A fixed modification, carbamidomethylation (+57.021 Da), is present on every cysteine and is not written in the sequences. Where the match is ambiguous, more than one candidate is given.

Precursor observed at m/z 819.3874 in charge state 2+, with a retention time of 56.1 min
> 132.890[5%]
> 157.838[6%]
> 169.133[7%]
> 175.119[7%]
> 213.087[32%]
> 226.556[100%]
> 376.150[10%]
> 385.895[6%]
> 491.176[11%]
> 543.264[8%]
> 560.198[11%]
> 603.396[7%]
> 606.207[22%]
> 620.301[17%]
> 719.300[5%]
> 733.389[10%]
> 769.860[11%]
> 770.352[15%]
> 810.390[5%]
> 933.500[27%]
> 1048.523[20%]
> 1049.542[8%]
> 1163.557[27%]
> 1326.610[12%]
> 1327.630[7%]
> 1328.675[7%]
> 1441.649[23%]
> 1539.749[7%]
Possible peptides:
* VPDYDDISITENTR, probability 99%
PTMs: none
Error: +1.3 ppm
Cleavages seen: 9 of 13
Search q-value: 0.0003
Measured neutral mass: 1636.760 Da
Residues the ladder does not order: I7-S8, T10-T13
Ions assigned:
- a2, 169.133
- y1, 175.119
- int(PDY), 376.150
- int(PDYD), 491.176
- int(PDYDD), 606.207
- y5, 620.301
- y6, 733.389
- y13²⁺, 769.860
- parent-H2O²⁺, 810.390
- y8, 933.500
- y9, 1048.523
- y10, 1163.557
- y11, 1326.610
- y12, 1441.649

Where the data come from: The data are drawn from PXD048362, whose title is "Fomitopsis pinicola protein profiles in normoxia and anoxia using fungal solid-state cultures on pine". The sample originates from Fomitopsis pinicola. Proteins run briefly into SDS-PAGE, excised as a single band, trypsin digested; peptides analysed by LC-MS/MS on an Orbitrap (Q-Exactive HF / Exploris 480). Digestion enzyme: trypsin. Acquisition instrument: Orbitrap Exploris 480.